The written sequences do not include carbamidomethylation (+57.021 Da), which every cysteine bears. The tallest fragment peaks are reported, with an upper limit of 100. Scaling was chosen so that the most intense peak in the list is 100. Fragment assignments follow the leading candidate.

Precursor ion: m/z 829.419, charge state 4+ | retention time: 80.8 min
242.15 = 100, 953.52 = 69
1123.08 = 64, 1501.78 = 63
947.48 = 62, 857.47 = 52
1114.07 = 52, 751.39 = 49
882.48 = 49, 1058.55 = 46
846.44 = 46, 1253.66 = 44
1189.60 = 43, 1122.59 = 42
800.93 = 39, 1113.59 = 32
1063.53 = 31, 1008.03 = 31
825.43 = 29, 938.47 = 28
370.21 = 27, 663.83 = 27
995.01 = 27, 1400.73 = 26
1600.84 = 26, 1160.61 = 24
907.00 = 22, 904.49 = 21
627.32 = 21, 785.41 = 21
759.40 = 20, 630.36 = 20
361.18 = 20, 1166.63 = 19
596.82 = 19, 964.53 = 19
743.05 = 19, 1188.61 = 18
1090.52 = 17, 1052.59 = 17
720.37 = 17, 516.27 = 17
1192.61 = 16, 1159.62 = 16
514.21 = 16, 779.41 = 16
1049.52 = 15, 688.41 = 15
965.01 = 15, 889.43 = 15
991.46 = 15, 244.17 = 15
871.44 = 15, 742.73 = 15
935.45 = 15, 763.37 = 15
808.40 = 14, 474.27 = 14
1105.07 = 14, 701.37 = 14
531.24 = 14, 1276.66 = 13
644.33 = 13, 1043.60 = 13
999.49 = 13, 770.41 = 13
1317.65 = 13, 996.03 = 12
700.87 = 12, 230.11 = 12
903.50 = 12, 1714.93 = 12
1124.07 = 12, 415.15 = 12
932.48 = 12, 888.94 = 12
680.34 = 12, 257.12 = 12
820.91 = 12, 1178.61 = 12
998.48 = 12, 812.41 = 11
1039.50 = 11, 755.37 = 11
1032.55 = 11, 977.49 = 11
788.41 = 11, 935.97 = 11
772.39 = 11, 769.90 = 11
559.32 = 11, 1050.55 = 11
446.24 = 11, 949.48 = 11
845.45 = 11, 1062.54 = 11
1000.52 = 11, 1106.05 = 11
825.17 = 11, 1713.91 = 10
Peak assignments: y4 446.24, y5 559.32, y6 630.36, y7 759.40, y8 846.44, y9 947.48, y11 1188.61, y12 1317.65, y16(2+) 888.94, y17(2+) 938.47, y18(2+) 995.01, y19(2+) 1063.53, y23(2+) 1276.66, b7 763.37, b9 991.46, b10 1090.52, b11 1189.60, b12(2+) 663.83, b13(2+) 720.37, b14(2+) 769.90, b17(2+) 935.45, b18(2+) 999.49, y14-17(2+) 779.41, a10 1062.54, prec-17(4+) 825.17, prec-17(4+) isotope 825.43, y16(2+) isotope 889.43
Peptide matches:
1. KASVDDFPMVVHLVSDEKEQLTSEALEAAR (secure, 99%)
Modifications: none; Molecular formula: C143H232N38O50S; Monoisotopic mass: 3313.6500 Da; Matched intensity: 26%; Order not fixed by the main ion series: K1-F7, P8-M9, S15-E17, Q20-L21, E27-R30

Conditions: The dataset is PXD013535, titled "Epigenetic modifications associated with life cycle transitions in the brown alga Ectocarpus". The material is from Ectocarpus siliculosus. The peptides come from proteins digested with trypsin. Instrument: Q Exactive HF-X; fragmentation: HCD.